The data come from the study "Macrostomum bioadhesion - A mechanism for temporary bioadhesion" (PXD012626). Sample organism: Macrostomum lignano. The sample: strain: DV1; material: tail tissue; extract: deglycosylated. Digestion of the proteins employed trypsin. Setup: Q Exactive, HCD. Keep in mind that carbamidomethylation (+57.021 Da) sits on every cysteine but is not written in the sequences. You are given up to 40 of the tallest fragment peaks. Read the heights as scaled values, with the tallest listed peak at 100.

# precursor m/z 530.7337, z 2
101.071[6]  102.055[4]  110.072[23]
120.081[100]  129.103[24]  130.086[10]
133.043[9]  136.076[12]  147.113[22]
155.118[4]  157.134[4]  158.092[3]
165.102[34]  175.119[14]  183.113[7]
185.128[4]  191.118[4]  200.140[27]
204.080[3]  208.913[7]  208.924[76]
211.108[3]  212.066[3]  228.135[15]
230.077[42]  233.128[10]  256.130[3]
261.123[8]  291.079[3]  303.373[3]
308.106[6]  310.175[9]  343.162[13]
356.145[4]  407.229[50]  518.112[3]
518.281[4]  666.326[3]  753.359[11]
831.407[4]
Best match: FCSCVPYK - confident, 99%
PTMs: only the fixed ones; Monoisotopic mass: 1059.4518 Da; Mass error: +1.0 ppm; Bonds covered: 5 of 7; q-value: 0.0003; Order not shown by the fragments: F1-C2, C4-V5
Ions assigned:
immonium F: 120.08
y1-H2O: 129.10
y1-NH3: 130.09
immonium C(cam): 133.04
immonium Y: 136.08
y1: 147.11
b2: 308.11
y2: 310.18
y3: 407.23
y5: 666.33
y6: 753.36